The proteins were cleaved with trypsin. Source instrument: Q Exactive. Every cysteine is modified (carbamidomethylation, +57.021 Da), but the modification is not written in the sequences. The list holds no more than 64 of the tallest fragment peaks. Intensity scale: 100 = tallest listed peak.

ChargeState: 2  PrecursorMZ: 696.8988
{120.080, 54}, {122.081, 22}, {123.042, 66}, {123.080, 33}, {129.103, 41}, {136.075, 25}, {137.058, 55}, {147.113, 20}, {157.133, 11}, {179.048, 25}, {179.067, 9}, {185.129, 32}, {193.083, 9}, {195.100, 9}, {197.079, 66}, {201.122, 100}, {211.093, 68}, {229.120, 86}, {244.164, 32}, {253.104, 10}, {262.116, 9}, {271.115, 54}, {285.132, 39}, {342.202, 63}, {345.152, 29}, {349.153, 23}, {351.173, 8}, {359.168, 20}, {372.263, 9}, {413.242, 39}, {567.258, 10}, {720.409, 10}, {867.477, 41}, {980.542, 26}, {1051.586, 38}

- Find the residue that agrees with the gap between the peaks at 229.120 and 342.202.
  A gap of 113.082 fits leucine or isoleucine (L/I), residue mass 113.084.

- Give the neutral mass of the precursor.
  With 1.00728 as the proton mass, (m/z − 1.00728) × 2 = 1391.783 Da.

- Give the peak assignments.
  - a2+, 201.122
- b2+, 229.120
- b3+, 342.202
- F immonium, 120.080
- y1-H2O+, 129.103
- y7+, 867.477
- b4+, 413.242
- y9+, 1051.586
- y2+, 244.164
- internal-LA, 185.129
- y8+, 980.542
- internal-FNS, 349.153
- y1+, 147.113
- internal-LA-CO, 157.133
- y6+, 720.409
- y3+, 372.263

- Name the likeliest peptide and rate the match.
  1. DLLALFNSFKPK (confident, 99%)

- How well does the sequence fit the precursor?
  Referenced to the computed m/z of 696.8979, the error is +1.3 ppm.

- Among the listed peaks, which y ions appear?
  y1, y2, y3, y6, y7, y8 and y9.

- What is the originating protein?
  ESF1 homolog (Esf1, Q76MT4), residues 356 to 367.